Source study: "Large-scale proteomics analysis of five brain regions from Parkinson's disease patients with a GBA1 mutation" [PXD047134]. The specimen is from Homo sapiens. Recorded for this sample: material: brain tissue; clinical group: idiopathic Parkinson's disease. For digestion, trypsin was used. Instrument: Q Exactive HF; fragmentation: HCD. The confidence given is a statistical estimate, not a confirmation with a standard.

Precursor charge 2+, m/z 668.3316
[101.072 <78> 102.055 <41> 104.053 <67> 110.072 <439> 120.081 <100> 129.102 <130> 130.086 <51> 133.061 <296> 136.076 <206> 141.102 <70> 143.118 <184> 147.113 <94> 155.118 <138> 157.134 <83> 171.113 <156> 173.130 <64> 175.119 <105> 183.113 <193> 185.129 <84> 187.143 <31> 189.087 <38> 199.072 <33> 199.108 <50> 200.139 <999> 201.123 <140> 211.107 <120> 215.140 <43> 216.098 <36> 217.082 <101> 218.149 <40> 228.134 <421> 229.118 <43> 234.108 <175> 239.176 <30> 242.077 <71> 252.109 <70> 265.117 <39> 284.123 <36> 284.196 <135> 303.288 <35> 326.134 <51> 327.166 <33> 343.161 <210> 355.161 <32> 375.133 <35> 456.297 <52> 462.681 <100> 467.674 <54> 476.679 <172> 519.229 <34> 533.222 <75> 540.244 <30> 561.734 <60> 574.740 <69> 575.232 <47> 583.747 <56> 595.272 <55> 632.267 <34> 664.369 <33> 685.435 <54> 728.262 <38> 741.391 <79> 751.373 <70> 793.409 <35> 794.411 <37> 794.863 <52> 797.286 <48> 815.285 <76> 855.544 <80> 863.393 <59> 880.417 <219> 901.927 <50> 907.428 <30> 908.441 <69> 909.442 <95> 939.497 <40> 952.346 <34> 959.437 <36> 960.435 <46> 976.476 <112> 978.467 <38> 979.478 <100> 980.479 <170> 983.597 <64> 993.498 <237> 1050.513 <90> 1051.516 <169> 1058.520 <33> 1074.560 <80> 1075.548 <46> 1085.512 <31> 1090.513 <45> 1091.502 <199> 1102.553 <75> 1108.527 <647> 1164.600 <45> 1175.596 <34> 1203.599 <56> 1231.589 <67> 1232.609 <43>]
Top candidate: NLDIERPTYTN [0.99]
Elemental formula: C57H90N16O21; Calculated monoisotopic mass: 1334.6466 Da; Precursor neutral mass: 1334.649 Da; Residues whose order the peaks leave open: N1-L2, P7-T8
Peak annotations: 102.055 = Imm-E, 133.061 = y1, 136.076 = Imm-Y, 171.113 = PT-CO internal, 199.108 = PT internal, 200.139 = a2, 201.123 = LD-CO internal, 211.107 = b2-NH3, 216.098 = y2-H2O, 217.082 = y2-NH3, 228.134 = b2, 229.118 = LD internal, 234.108 = y2, 265.117 = TY internal, 326.134 = b3-NH3, 343.161 = b3, 595.272 = y5, 741.391 = b6, 751.373 = y6, 863.393 = y7-NH3, 880.417 = y7, 939.497 = b8, 976.476 = y8-NH3, 993.498 = y8, 1074.560 = a9, 1090.513 = y9-H2O, 1091.502 = y9-NH3, 1102.553 = b9, 1108.527 = y9, 1203.599 = b10